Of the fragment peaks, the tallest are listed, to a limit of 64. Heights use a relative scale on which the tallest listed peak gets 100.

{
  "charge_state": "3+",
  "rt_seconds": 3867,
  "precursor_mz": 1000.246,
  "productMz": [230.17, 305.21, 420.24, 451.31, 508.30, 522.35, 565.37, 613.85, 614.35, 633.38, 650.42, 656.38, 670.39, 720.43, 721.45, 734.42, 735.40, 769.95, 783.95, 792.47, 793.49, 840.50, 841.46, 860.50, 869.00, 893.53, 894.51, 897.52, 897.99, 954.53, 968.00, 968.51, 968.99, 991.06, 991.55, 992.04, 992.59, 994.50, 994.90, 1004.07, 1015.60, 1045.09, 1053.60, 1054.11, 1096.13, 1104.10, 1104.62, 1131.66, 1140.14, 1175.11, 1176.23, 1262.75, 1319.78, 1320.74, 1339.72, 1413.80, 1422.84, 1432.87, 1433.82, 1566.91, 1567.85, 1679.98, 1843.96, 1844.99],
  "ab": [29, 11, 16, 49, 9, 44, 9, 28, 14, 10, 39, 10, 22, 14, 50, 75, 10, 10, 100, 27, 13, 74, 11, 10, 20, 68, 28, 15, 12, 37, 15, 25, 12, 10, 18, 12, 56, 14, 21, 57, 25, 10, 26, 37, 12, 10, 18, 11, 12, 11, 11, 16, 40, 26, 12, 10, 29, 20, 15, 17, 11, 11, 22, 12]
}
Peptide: [+304.2071]-DK[+304.2071]YPNLQVIGGNVVTAAQAK[+304.2071]
ID confidence: secure
PTMs: a TMTpro tag on the N-terminus, a TMTpro tag on K2 and a TMTpro tag on K20
Elemental formula: C116[13C]21H227N29[15N]6O38
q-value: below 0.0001
Protein: Inosine-5'-monophosphate dehydrogenase 2 (IMPDH2, P12268)
Location: 292-311
Taxon: Homo sapiens
Labelled peaks: [(451.31, "y1 +K[+304.2071]"), (522.35, "y2 +A"), (650.42, "y3 +Q"), (721.45, "y4 +A"), (792.47, "y5 +A"), (893.53, "y6 +T"), (1262.75, "y10"), (1319.78, "y11 +G"), (1432.87, "y12 +I"), (992.59, "y17++"), (420.24, "b1 +[+304.2071]-D"), (1015.60, "b3 +K[+304.2071]Y"), (508.30, "b3++"), (613.85, "b5++ +PN"), (670.39, "b6++ +L"), (734.42, "b7++ +Q"), (1566.91, "b8 +V"), (783.95, "b8++"), (1679.98, "b9 +I"), (840.50, "b9++"), (869.00, "b10++ +G"), (897.52, "b11++ +G"), (954.53, "b12++ +N"), (1004.07, "b13++ +V"), (1053.60, "b14++ +V"), (633.38, "y3-NH3"), (860.50, "b10-NH3++"), (1045.09, "b14-NH3++"), (305.21, "whole tag")]

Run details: Species in the dataset: Homo sapiens and Bos taurus. Tryptic digests labelled with TMTpro, quenched/treated with Tris, hydroxylamine or methylamine (or methanol, ammonium hydroxide for protein mix, 3 h); channels pooled and phosphopeptides enriched with magnetic Zr IMAC beads; LC-MS/MS on Orbitrap Ascend. Sample conditions: strain: Expi293; material: cell line tryptic peptides; treatment: Tris quench. Digestion was done with trypsin. The measurements used Orbitrap Ascend as the mass spectrometer and HCD for fragmentation.